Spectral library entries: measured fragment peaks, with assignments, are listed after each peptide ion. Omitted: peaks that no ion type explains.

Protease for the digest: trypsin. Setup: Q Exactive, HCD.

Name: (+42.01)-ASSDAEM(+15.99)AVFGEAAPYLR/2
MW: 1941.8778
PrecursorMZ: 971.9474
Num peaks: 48
175.119 22 y1
201.087 10 b2
219.079 3 int M(+15.99)A
259.074 4 int EM(+15.99)-H2O
261.124 4 int PY
270.108 8 b3-H2O
271.176 3 y2-NH3
272.087 10 int SSD-H2O
274.103 3 int SDA
277.085 5 int EM(+15.99)
288.118 3 b3
288.203 6 y2
290.098 13 int SSD
318.148 4 int M(+15.99)AV
330.110 6 int AEM(+15.99)-H2O
348.122 16 int AEM(+15.99)
361.135 7 int SSDA
374.207 3 int PYL
385.135 15 b4-H2O
403.145 23 b4
419.159 4 int AEM(+15.99)A
451.268 3 y3
456.174 3 b5-H2O
463.149 6 int DAEM(+15.99)
474.183 24 b5
531.293 11 y4-NH3
548.319 100 y4
585.213 6 b6-H2O
603.225 31 b6
619.356 31 y5
690.395 30 y6
732.248 8 b7-H2O
750.259 26 b7
757.300 3 b8-CH4SO
803.285 5 b8-H2O
819.437 10 y7
821.298 20 b8
856.371 3 b9-CH4SO
876.456 54 y8
920.360 8 b9
1023.525 96 y9
1122.594 34 y10
1193.635 25 y11
1276.670 13 y12-CH4SO
1340.662 8 y12
1405.714 9 y13-CH4SO
1469.707 6 y13
1476.747 3 y14-CH4SO
Probability: 0.99